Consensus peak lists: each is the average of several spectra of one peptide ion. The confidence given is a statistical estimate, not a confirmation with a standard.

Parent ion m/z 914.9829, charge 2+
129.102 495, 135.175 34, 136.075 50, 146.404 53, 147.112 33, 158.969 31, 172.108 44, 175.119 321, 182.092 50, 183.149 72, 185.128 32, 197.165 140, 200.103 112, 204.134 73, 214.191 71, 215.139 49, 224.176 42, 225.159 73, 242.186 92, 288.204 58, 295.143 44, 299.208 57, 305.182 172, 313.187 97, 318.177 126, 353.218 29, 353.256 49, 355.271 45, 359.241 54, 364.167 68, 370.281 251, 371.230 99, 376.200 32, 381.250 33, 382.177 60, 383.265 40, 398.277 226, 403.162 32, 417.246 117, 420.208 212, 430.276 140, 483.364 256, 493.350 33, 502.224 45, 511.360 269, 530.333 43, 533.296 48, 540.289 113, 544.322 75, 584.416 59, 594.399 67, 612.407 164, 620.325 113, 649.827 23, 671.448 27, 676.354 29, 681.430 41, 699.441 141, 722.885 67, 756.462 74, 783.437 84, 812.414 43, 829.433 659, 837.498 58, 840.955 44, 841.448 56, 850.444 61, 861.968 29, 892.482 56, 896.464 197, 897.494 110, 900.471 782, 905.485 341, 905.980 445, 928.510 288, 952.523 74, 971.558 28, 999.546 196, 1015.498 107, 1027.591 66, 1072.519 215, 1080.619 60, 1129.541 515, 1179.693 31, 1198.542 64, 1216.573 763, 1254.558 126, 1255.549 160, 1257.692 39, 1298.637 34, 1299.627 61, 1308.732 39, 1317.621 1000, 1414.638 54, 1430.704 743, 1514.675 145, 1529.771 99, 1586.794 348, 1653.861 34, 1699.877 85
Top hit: KIGVLTSGGDAPGMN(+0.98)AAIR
Probability: 99%
Theoretical neutral mass: 1827.9513 Da
Matched intensity: 27%
Cleavages seen: 13 of 18
From protein: ATP-dependent 6-phosphofructokinase isozyme 1 (pfkA, P0A796)
Residues: 4-22
Species: Escherichia coli
Order not fixed by the main ion series: K1-I2, G9-D10, P12-N15
Fragment assignments: 175.119 is y1, 288.204 is y2, 359.241 is y3, 430.276 is y4, 242.186 is b2, 299.208 is b3, 398.277 is b4, 511.360 is b5, 612.407 is b6, 699.441 is b7, 756.462 is b8, 928.510 is b10, 999.546 is b11, 224.176 is b2-H2O, 225.159 is b2-NH3, 381.250 is b4-NH3, 493.350 is b5-H2O, 594.399 is b6-H2O, 681.430 is b7-H2O, 540.289 is b12-NH3 2+, 214.191 is a2, 370.281 is a4, 483.364 is a5, 584.416 is a6, 671.448 is a7, 971.558 is a11, 905.980 is prec-H2O 2+, 371.230 is int(GVLT), 383.265 is int(IGVL)

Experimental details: Sample species: Escherichia coli. These are HCD spectra.